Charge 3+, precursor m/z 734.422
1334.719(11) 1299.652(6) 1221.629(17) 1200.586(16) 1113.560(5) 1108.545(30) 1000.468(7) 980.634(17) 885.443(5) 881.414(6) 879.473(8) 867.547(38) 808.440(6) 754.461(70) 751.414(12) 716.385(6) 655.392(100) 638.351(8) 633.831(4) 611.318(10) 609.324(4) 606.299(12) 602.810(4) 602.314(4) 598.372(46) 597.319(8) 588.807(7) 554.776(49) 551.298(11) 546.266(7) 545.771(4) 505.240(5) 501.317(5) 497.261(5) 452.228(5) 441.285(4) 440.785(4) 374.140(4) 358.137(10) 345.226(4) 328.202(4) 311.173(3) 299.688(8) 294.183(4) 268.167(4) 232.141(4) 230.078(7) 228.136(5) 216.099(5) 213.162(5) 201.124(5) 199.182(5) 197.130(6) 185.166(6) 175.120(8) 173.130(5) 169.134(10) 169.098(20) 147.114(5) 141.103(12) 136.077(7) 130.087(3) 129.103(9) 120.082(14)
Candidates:
* VQSHVSIGANDLLIVGPGVLGR (0.99)
Share of listed intensity explained: 72%
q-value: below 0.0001
Ions assigned:
1334.719(11) [b13] 1299.652(6) [?] 1221.629(17) [b12] 1200.586(16) [?] 1113.560(5) [?] 1108.545(30) [b11] 1000.468(7) [?] 980.634(17) [y10] 885.443(5) [?] 881.414(6) [?] 879.473(8) [b9] 867.547(38) [y9] 808.440(6) [b8] 754.461(70) [y8] 751.414(12) [b7] 716.385(6) [?] 655.392(100) [y7] 638.351(8) [?] 633.831(4) [?] 611.318(10) [b12++] 609.324(4) [?] 606.299(12) [?] 602.810(4) [b12-NH3++] 602.314(4) [b12-H2O++] 598.372(46) [y6] 597.319(8) [?] 588.807(7) [?] 554.776(49) [b11++] 551.298(11) [b5] 546.266(7) [b11-NH3++] 545.771(4) [b11-H2O++] 505.240(5) [?] 501.317(5) [y5] 497.261(5) [b10++] 452.228(5) [b4] 441.285(4) [?] 440.785(4) [?] 374.140(4) [?] 358.137(10) [internal GAND] 345.226(4) [y3] 328.202(4) [y7++] 311.173(3) [internal VGPG] 299.688(8) [y6++] 294.183(4) [?] 268.167(4) [?] 232.141(4) [y2] 230.078(7) [internal ND] 228.136(5) [b2] 216.099(5) [internal QS] 213.162(5) [internal IV] 201.124(5) [internal SI] 199.182(5) [?] 197.130(6) [?] 185.166(6) [internal IV-CO] 175.120(8) [y1] 173.130(5) [internal SI-CO] 169.134(10) [?] 169.098(20) [?] 147.114(5) [?] 141.103(12) [?] 136.077(7) [?] 130.087(3) [?] 129.103(9) [?] 120.082(14) [?]

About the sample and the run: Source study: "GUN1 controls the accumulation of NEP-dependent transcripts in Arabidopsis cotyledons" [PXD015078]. Sampled organism(s): Arabidopsis thaliana. Experimental condition: strain: Col-0; genotype: wild type; material: seedlings (cotyledons); treatment: none (no lincomycin); time: 6 days after sowing; extract: soluble protein fraction. The sample was digested using trypsin. Source instrument: Q Exactive.